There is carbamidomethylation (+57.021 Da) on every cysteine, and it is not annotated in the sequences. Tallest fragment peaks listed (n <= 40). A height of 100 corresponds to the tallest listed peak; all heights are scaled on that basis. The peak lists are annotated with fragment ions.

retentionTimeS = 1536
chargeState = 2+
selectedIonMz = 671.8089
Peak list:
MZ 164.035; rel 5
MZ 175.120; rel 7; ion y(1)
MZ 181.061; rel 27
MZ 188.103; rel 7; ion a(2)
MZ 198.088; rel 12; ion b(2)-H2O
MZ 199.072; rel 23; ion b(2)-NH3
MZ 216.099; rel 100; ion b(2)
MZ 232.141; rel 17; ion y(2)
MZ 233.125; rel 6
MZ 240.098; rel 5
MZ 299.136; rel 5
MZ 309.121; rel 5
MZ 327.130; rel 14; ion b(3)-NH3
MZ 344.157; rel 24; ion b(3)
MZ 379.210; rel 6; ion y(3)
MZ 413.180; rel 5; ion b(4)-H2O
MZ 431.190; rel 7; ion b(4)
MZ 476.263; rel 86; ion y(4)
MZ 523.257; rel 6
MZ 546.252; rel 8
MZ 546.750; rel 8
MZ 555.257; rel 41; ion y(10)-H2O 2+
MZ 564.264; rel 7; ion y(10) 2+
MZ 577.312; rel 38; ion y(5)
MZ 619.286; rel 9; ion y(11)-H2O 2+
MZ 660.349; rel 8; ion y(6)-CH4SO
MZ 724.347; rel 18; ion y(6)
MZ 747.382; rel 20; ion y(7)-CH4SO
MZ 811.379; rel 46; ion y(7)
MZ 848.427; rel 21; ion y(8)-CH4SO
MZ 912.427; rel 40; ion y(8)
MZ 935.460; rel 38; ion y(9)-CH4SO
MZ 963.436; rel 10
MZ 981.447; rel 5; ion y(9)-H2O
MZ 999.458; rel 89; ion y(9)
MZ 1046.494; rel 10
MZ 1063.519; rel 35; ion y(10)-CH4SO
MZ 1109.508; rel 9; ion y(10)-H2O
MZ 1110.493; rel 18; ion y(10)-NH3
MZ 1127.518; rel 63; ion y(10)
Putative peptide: SQQSTSM[Oxidation]TPFGR
Match confidence: 99%
Competing matches: none
Formula: C54H87N17O21S
Calculated mass: 1341.5983 Da
Precursor mass error: +3.7 ppm
Share of listed intensity explained: 89%
Bonds covered: 10 of 11
Protein match: Zinc finger protein 398 (ZNF398, Q8TD17)
Order taken from the database: S1-Q2

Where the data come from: Sample source (organism): Homo sapiens. The digesting enzyme was trypsin. The fragmentation method was HCD.